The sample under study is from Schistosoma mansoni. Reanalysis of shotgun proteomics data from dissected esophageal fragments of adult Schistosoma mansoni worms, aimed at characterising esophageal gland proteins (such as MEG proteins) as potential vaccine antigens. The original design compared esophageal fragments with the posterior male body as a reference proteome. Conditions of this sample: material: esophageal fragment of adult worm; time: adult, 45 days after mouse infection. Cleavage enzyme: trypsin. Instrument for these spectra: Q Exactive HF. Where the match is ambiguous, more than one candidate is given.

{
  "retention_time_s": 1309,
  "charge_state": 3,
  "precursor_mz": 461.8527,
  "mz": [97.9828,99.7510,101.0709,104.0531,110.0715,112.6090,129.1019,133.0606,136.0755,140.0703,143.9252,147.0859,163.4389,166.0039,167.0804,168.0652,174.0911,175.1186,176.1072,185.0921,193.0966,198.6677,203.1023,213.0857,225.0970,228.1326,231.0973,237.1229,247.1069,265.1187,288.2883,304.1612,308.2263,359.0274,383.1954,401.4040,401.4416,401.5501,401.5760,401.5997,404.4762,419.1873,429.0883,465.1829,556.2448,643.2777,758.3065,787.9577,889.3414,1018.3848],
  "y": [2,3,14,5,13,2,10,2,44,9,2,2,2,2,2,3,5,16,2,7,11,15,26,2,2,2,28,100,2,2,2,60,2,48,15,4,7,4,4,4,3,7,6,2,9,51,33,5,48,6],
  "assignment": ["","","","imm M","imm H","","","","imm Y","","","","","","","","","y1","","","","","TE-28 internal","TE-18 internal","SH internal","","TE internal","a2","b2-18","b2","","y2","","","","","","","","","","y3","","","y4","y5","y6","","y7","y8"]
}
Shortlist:
* TYTEMDSHDER, probability 99%
Mods: none
Mass error: -3.3 ppm
Intensity explained: 69%
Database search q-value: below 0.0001
Protein: Coatomer subunit delta (A0A5K4F7M2)
Organism: Schistosoma mansoni
Observed mass: 1382.536 Da
Order not fixed by the main ion series: T1-Y2